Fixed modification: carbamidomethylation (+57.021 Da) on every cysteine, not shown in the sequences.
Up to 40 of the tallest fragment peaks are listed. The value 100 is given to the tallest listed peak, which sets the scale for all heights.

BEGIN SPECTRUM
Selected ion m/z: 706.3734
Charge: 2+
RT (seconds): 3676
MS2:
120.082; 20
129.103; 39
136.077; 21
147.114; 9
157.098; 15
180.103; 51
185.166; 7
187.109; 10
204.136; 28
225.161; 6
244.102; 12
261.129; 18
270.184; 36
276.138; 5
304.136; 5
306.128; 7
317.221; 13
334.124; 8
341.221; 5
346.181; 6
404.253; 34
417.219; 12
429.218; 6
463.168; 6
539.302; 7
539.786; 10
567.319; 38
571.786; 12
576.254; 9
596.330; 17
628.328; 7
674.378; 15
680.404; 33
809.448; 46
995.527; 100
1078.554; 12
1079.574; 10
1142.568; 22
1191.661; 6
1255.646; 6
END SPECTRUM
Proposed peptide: GVLM[Oxidation]WEIYSLGK (0.99)
Modified residues: oxidation on M4; Molecular formula: C66H102N14O18S; Calculated mass: 1410.7217 Da; Precursor error: +7.4 ppm; Bonds covered: 10 of 11; Source protein: Tyrosine-protein kinase BTK (BTK, Q06187); Location: 584-595
Explained peaks: y1 +K 147.114, y2 +G 204.136, y3 +L 317.221, y4 +S 404.253, y5 +Y 567.319, y6 +I 680.404, y7 +E 809.448, y8 +W 995.527, y9 +M[Oxidation] 1142.568, y9++ 571.786, y10 +L 1255.646, y10++ 628.328, b2 +GV 157.098, b3 +L 270.184, b4 +M[Oxidation] 417.219, y2-NH3 187.109, y9-CH4SO++ 539.786, y10-CH4SO++ 596.330, b5-CH4SO 539.302, a2 129.103, precursor-CH4SO++ 674.378, int LM[Oxidation] 261.129, int M[Oxidation]W-CO 306.128, int M[Oxidation]W 334.124, int WEI 429.218, int M[Oxidation]WE 463.168, int LM[Oxidation]WE 576.254, imm Y 136.077

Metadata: organism=Homo sapiens. Peptides were fragmented with HCD.